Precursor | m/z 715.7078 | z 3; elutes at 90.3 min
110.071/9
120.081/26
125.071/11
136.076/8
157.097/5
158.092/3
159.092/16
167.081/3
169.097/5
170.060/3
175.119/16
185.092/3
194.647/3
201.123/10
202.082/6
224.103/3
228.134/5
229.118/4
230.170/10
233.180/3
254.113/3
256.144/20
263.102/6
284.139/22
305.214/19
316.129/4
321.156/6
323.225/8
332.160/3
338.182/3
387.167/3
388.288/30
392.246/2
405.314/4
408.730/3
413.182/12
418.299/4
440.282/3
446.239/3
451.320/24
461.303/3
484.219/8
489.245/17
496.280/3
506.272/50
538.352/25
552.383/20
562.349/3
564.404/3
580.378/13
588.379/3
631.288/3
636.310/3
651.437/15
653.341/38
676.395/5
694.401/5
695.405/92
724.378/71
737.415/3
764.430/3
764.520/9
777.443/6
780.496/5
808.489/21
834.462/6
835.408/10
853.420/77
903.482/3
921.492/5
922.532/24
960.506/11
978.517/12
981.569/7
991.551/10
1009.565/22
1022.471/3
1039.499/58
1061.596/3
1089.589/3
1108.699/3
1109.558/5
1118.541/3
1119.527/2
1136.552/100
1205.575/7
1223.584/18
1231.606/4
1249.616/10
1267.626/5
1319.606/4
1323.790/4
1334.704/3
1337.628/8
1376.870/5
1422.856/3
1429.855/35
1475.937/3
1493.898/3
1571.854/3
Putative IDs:
* K(tmtpro)FDLNSPWEAFPAYR | 0.85
* (tmtpro)-KFDLNSPWEAFPAYR | 0.10
These differ only in where the modification sits.
Mods: a TMTpro tag on K1
Monoisotopic mass: 2144.1016 Da
Matched intensity: 73%
Bond coverage: 12 of 14
Protein: NADH dehydrogenase [ubiquinone] iron-sulfur protein 3, mitochondrial (Ndufs3, D3ZG43)
Location: 313-327
Taxon: Rattus norvegicus
Neutral mass: 2144.102 Da
Peak identities, taking the likeliest candidate: 1136.552 = y9, 695.405 = b3, 853.420 = y7, 724.378 = y6, 1039.499 = y8, 506.272 = y4, 653.341 = y5, 120.081 = Imm-F, 922.532 = b5, 1009.565 = b6, 284.139 = int(PW), 808.489 = b4, 256.144 = int(PW-28), 552.383 = a2, 305.214 = tag ion, 1223.584 = y10, 489.245 = y4-17, 159.092 = Imm-W, 175.119 = y1, 580.378 = b2, 413.182 = int(PWE), 991.551 = b6-18, 835.408 = y7-18, 201.123 = int(DL-28), 1337.628 = y11, 484.219 = int(PWEA), 136.076 = Imm-Y, 981.569 = a6, 1205.575 = y10-18, 202.082 = int(NS), 321.156 = y2-17, 263.102 = int(FD), 157.097 = int(SP-28), 228.134 = int(LN), 780.496 = a4, 169.097 = int(PA), 405.314 = a1, 229.118 = int(DL), 1319.606 = y11-18, 316.129 = int(WE), 185.092 = int(SP), 338.182 = y2, 167.081 = int(SP-18), 1022.471 = y8-17, 636.310 = y5-17, 332.160 = int(PAY), 1089.589 = b7-17, 387.167 = int(WEA), 631.288 = int(PWEAF), 496.280 = b6-18(2+), 1118.541 = y9-18, 158.092 = y1-17, 1119.527 = y9-17

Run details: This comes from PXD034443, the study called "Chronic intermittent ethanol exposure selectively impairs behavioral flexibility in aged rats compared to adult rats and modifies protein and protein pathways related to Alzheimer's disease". Organism of origin: Rattus norvegicus. The sample: material: hippocampus; time: young adult (8 weeks old at start); tmt mix: ethanol gavage and water gavage rats; fraction: 8. Digestion protease: trypsin. Instrument | Q Exactive HF.